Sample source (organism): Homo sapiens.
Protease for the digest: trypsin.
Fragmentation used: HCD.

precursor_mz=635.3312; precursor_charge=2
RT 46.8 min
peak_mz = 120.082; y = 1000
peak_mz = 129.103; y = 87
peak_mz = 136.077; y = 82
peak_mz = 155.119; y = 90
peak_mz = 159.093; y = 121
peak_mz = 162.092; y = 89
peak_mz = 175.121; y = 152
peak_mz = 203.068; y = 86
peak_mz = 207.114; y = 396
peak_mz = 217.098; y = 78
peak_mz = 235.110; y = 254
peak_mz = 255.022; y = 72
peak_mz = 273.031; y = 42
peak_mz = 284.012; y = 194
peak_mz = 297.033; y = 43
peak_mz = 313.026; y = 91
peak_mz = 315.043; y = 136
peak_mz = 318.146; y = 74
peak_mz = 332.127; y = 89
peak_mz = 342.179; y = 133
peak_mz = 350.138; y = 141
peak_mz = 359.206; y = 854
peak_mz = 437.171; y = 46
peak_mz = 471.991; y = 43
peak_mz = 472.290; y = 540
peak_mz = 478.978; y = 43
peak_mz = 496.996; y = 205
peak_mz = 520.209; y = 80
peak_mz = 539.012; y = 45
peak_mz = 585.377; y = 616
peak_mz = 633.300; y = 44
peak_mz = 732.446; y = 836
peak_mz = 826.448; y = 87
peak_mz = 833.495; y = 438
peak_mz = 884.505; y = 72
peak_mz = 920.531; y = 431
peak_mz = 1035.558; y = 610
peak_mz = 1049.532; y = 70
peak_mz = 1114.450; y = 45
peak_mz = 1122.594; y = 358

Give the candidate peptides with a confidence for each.
#1 FSDSTFLLPSR, very high, 99%

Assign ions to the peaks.
y1+ 175.12, y3+ 359.21, y4+ 472.29, y5+ 585.38, y6+ 732.45, y7+ 833.50, y8+ 920.53, y9+ 1035.56, y10+ 1122.59, b2+ 235.11, b3+ 350.14, b4+ 437.17, y3-NH3+ 342.18, b2-H2O+ 217.10, b3-H2O+ 332.13, b5-H2O+ 520.21, a2+ 207.11, int SD 203.07, F immonium 120.08